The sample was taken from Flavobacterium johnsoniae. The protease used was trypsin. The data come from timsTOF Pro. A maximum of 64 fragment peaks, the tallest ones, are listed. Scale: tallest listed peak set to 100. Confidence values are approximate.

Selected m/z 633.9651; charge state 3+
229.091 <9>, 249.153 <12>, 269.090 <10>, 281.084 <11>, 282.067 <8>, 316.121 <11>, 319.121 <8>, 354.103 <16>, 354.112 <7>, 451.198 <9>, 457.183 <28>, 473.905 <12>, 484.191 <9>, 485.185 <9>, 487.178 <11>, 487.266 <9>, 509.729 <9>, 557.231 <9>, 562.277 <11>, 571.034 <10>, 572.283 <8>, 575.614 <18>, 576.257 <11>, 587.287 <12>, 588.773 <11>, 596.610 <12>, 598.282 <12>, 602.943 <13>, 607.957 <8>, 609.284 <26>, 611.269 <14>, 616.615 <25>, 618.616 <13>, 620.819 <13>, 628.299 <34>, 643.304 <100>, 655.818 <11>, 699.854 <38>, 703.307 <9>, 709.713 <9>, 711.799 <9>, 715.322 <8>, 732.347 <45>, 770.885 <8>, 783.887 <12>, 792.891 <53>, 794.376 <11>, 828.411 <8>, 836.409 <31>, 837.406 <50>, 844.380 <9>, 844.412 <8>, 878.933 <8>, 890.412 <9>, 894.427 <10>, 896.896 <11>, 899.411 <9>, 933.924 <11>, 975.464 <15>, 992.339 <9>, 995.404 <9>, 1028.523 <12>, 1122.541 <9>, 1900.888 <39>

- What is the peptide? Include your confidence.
  NNSWLYFDKGVNEGEK, firm, 99%

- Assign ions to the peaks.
  229.091 is b2+, 316.121 is b3+, 484.191 is b4-H2O+, 485.185 is b4-NH3+, 576.257 is y5+, 628.299 is p-NH3+++, 643.304 is y11++, 699.854 is y12++, 715.322 is y7-NH3+, 732.347 is y7+, 783.887 is y13-H2O++, 792.891 is y13++, 836.409 is y14++, 975.464 is y9+, 1122.541 is y10+